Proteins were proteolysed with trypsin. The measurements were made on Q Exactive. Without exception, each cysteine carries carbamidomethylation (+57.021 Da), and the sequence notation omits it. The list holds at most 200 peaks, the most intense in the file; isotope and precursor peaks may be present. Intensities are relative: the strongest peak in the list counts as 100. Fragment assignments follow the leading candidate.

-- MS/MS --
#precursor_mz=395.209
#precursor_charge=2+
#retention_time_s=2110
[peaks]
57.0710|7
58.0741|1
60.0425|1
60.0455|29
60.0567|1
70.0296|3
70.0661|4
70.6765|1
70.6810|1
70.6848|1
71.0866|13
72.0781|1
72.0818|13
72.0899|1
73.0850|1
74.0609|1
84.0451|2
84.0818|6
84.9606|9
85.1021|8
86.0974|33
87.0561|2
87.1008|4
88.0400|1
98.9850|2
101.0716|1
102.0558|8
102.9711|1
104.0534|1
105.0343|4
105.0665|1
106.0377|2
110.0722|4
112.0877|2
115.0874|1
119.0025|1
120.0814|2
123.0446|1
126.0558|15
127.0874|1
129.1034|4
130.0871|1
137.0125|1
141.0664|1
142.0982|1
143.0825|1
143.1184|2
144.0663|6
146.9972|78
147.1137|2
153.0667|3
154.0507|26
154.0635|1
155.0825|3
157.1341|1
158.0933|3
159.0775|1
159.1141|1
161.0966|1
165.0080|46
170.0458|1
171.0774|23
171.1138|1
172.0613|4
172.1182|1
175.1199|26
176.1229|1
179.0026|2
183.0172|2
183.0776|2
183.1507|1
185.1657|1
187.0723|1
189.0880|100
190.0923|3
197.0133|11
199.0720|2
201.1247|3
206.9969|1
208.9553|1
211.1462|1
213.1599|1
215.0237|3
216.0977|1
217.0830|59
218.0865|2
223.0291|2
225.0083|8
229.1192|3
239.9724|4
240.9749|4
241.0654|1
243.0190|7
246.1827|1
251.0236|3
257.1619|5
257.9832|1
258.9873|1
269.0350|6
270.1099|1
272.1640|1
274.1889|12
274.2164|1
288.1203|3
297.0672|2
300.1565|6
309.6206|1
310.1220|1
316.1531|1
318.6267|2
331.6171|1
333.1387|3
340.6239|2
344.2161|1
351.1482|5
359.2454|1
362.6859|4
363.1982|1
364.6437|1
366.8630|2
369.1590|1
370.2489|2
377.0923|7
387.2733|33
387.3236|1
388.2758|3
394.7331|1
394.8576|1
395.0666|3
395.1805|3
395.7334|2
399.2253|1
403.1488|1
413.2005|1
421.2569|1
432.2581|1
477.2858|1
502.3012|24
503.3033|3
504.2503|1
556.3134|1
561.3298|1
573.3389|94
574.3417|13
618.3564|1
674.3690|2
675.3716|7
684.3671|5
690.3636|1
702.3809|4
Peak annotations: y1 = 175.1199; y2 = 274.1889; y3 = 387.2733; y4 = 502.3012; y5 = 573.3389; y6 = 702.3809; b2 = 217.0830; b3 = 288.1203; b4 = 403.1488; y1-NH3 = 158.0933; y2-NH3 = 257.1619; y3-NH3 = 370.2489; y5-NH3 = 556.3134; y6-H2O = 684.3671; b2-H2O = 199.0720; b3-H2O = 270.1099; a1 = 60.0455; a2 = 189.0880; int AD-CO = 159.0775; int LV-CO = 185.1657; int AD = 187.0723; int DL-CO = 201.1247; int LV = 213.1599; int DL = 229.1192; int ADL = 300.1565; int ADLV = 399.2253; imm V = 72.0818; imm E-H2O = 84.0451; imm L/I = 86.0974; imm D = 88.0400; imm E = 102.0558; imm R-NH3 = 112.0877; imm V 13C = 73.0850; imm L/I 13C = 87.1008; y1 13C = 176.1229; a2 13C = 190.0923; b2 13C = 218.0865; y3 13C = 388.2758; y4 13C = 503.3033; y5 13C = 574.3417
Match: SEADLVR (99%)
Mods: none; Intensity explained: 55%; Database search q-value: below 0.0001; Observed mass: 788.403 Da